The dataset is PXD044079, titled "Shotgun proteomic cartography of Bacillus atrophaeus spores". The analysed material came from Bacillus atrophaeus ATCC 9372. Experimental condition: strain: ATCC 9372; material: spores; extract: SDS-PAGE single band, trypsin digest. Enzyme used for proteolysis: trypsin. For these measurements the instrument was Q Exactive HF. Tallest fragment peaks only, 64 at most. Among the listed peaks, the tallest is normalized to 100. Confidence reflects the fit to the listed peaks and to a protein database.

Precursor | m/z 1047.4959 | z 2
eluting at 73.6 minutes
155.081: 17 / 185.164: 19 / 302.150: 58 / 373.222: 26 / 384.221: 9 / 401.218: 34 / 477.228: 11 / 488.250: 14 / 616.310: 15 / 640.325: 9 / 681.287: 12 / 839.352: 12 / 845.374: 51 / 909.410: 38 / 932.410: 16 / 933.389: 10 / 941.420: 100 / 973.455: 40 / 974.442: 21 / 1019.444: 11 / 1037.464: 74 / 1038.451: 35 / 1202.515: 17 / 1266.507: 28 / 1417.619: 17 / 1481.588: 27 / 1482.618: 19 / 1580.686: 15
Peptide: VIPGFVSQGGDPTGTGM(ox)GGSEK
Certainty: 90%
PTMs: oxidation on M17 | Molecular formula: C88H140N24O33S | Monoisotopic mass: 2092.9735 Da | Error: +1.8 ppm | Backbone bonds with an ion: 8 of 21 | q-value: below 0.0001 | Source protein: Peptidyl-prolyl cis-trans isomerase (BATR1942_09585, A0ABM5LY82) | Organism: Bacillus atrophaeus | Observed mass: 2092.977 Da | Order not fixed by the main ion series: V1-I2, P3-F5, S7-Q8, G9-D11, P12-T13, G14-T15, G16-M17, G18-K22
Assigned peaks:
- 941.42: y20(2+)
- 1037.46: y11
- 302.15: int. PGF
- 973.46: y11-CH4SO
- 401.22: int. PGFV
- 1266.51: y14
- 1481.59: y16
- 185.16: a2
- 1417.62: y16-CH4SO
- 155.08: int. PG
- 932.41: y20-H2O(2+)
- 616.31: int. PGFVSQ
- 1580.69: y17
- 488.25: int. PGFVS
- 681.29: y7
- 839.35: y9
- 1019.44: y11-H2O
- 477.23: y5